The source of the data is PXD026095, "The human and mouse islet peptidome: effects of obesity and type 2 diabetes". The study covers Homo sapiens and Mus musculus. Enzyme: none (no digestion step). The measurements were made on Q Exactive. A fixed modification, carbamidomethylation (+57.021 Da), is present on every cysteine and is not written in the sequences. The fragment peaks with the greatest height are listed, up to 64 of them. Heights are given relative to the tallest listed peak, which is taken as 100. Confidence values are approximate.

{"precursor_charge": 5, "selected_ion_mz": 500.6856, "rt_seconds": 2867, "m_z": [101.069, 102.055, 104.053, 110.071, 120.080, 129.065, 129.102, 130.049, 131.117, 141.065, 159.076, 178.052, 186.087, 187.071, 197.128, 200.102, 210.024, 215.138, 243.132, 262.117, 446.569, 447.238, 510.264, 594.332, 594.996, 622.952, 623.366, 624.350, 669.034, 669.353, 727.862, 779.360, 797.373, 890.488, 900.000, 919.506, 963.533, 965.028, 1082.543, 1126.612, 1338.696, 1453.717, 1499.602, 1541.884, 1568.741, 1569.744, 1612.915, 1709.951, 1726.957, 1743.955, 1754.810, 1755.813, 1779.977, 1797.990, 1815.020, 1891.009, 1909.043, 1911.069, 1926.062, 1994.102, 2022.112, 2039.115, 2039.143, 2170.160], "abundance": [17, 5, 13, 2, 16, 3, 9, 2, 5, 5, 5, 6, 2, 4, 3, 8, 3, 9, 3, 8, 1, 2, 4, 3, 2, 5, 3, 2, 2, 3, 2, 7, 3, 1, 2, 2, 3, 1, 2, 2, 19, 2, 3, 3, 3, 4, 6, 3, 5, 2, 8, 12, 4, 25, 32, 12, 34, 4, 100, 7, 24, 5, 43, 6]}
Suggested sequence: FNIDKAKNLRAKAAANAQLMAQI-[Amidated]
Probability: 0.90
Close rivals: n/a
Mods: amidation on the C-terminus
Molecular formula: C109H187N35O30S
Taxon: Mus musculus
Labelled peaks:
104.05  imm(M)
120.08  imm(F)
131.12  y1
186.09  int. AN
200.10  int. AQ
262.12  b2
890.49  b17-H2O++
963.53  b18++
1541.88  b14
1612.92  b15
1709.95  b16-NH3
1726.96  b16
1779.98  b17-H2O
1797.99  b17
1909.04  b18-NH3
1926.06  b18
2022.11  b19-NH3
2039.14  b19
2170.16  b20